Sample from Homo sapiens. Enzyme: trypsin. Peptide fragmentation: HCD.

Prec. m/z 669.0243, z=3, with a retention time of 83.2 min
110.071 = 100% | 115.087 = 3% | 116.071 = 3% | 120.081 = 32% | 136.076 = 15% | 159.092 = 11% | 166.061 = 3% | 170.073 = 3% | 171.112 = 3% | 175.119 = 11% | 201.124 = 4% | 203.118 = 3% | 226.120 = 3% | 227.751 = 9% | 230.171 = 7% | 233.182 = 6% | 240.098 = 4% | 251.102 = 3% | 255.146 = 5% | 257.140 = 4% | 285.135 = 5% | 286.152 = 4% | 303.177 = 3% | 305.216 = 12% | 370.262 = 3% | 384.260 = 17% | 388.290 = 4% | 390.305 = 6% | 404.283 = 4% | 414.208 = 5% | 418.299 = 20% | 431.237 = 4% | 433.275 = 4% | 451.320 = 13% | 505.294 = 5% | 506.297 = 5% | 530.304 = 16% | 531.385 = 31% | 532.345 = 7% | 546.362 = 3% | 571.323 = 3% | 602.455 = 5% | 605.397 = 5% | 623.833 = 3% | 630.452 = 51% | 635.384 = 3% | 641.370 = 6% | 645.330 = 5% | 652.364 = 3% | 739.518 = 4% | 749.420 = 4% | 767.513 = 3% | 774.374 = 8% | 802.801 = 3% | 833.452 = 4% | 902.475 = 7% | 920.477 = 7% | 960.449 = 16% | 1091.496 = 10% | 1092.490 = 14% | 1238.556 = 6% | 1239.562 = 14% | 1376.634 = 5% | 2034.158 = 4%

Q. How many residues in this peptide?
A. It contains 13 residues.

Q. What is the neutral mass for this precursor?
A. From (m/z − 1.00728) × 3 we get 2004.051 Da.

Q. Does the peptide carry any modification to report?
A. Yes. To be listed: a TMTpro tag on the N-terminus.

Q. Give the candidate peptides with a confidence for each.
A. [TMTpro]-IIVHFMWEDVQQR
Estimated confidence: confident

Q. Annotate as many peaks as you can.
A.
110.07 Imm-H
630.45 b3
120.08 Imm-F
531.39 b2
418.30 b1
384.26 b4(2+)
960.45 y7
530.30 y4
305.22 whole tag
159.09 Imm-W
175.12 y1
1091.50 y8
774.37 y6
1238.56 y9
390.31 a1
645.33 y5
414.21 y3-17
602.46 a3
285.14 HF internal
286.15 y2-17
257.14 y4-17(2+)
739.52 a4
431.24 y3
767.51 b4
303.18 y2